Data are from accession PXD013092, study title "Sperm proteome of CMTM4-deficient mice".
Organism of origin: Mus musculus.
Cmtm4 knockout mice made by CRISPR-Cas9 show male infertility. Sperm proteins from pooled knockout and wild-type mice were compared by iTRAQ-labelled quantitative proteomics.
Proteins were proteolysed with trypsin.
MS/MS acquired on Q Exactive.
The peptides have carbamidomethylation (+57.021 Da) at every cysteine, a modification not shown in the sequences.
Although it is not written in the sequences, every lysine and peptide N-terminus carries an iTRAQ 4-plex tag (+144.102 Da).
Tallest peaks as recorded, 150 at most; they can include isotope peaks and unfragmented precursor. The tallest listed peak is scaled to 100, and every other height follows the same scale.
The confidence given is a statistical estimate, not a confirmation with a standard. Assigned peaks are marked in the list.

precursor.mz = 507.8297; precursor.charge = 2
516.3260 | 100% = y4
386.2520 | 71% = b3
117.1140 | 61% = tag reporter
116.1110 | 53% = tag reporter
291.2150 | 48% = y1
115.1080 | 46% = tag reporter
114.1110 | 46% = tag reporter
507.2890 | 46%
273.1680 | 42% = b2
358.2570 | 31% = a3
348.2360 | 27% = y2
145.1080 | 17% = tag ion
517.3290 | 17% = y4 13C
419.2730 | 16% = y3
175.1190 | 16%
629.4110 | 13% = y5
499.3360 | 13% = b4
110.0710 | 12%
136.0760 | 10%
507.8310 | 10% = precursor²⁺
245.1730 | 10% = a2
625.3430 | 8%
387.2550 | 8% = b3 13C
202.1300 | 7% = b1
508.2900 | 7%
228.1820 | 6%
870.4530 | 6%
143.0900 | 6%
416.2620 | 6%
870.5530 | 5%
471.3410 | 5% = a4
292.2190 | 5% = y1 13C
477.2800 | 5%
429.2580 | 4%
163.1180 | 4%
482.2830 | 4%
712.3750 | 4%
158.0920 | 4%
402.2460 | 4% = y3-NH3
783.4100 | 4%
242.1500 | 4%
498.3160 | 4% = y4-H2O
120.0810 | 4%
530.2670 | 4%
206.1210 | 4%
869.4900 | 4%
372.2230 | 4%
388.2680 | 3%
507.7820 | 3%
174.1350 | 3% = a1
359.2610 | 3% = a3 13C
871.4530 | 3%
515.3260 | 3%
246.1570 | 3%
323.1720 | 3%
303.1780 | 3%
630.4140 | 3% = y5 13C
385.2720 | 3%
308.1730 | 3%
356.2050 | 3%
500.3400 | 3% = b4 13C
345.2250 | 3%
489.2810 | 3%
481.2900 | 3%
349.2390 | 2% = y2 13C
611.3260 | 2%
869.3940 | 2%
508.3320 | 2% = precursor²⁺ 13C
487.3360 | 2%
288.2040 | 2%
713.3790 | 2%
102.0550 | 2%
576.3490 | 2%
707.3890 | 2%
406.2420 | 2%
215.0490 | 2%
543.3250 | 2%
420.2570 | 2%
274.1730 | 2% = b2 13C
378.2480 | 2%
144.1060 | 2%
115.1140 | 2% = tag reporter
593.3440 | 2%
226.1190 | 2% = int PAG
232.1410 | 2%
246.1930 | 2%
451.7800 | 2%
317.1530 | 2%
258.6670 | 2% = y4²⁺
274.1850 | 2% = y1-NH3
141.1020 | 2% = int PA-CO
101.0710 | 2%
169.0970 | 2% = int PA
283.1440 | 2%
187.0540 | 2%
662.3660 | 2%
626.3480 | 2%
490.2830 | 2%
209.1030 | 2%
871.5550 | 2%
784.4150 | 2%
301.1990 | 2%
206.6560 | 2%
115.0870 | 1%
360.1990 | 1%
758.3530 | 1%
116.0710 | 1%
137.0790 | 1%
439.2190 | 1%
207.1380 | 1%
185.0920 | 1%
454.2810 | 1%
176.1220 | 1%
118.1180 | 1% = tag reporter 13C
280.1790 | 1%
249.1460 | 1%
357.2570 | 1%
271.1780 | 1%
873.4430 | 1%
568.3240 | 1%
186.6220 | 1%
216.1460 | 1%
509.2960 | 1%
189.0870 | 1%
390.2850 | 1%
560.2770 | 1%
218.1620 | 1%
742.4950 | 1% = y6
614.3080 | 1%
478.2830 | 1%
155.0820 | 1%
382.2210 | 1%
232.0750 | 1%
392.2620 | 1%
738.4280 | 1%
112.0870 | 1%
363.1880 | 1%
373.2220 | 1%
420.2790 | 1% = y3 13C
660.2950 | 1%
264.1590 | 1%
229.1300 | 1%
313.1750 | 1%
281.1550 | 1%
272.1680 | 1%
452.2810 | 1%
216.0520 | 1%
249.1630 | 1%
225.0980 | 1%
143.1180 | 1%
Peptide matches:
  GAIIPAGK | 0.50
  GALIPAGK | 0.50
The I/L forms fit the peaks equally well.